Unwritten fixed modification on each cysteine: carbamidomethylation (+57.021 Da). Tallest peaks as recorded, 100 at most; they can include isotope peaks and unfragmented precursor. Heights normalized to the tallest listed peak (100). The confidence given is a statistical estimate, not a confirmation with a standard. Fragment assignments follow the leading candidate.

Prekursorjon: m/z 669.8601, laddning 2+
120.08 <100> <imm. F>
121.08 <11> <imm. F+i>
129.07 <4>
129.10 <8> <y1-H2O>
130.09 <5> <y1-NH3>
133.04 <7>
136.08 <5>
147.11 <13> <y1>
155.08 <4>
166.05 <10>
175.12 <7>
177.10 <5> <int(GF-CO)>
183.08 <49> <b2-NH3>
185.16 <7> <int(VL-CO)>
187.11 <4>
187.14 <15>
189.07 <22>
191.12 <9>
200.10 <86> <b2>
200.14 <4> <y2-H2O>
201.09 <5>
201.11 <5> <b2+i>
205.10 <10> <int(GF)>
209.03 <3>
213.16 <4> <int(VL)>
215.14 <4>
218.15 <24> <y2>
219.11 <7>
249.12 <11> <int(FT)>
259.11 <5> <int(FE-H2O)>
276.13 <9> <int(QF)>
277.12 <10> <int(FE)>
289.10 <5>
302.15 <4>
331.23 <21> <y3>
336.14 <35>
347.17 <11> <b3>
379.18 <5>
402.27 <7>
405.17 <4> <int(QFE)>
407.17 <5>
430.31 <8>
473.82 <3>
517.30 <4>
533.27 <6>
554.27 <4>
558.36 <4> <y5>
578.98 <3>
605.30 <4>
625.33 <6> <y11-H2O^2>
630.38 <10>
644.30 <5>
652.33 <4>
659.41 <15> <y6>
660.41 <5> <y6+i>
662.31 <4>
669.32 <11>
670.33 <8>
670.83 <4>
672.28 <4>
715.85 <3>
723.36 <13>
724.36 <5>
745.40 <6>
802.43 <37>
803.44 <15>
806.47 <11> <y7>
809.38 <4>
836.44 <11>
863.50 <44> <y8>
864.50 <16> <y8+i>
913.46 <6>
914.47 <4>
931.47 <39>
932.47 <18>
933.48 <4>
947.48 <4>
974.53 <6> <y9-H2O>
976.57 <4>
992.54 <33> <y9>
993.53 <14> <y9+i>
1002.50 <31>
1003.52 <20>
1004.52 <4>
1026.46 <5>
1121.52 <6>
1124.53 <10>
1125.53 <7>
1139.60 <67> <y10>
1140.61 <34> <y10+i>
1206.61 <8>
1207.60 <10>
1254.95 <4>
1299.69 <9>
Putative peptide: AQFEGFTQVLAK (90%)
Molecular formula: C62H95N15O18 | Mass error: +5.7 ppm | Matched intensity: 55% | Backbone bonds with an ion: 9 of 11 | Protein match: Protein NASP homolog 1 (nasp-1, Q17886) | Position in protein: 324-335 | Taxon: Caenorhabditis elegans | Residues the ladder does not order: A1-Q2, Q8-V9

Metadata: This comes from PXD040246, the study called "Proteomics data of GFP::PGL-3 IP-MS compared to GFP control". The sample is from Caenorhabditis elegans. The protease here was trypsin. Peptides were fragmented with HCD and the spectra were recorded on Orbitrap Exploris 480.